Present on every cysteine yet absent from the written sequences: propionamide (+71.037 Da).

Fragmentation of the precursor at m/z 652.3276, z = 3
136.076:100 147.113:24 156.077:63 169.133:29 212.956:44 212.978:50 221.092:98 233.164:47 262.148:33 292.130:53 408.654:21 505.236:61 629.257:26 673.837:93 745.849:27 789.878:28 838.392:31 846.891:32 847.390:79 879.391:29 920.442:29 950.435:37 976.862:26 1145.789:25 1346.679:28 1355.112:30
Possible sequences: {"YGAFGLPVTVAHLQDETH": "90%"}
Modified residues: none; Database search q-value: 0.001; Protein: Glutathione S-transferase kappa (GSTK1, A0AAA9TW47); Position in protein: 178-195; Taxon: Bos taurus; Observed mass: 1953.961 Da; Cleavage: one end was not made by the enzyme; Stretches of unproven order: Y1-G2, F4-L6, P7-V10, H12-L13, Q14-T17
Annotation: 136.076 = imm Y, 221.092 = b2, 673.837 = y12^2+, 156.077 = y1, 292.130 = b3, 950.435 = y8, 879.391 = y7, 1346.679 = y12, 629.257 = y5

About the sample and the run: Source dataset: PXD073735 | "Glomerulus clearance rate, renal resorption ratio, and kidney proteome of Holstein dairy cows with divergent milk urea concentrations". Sample organism: Bos taurus. Conditions of this sample: strain: German Holstein; material: kidney cortex and medulla; medium: total mixed ration, 15% crude protein. The peptides come from proteins digested with trypsin. Spectra from Q Exactive HF.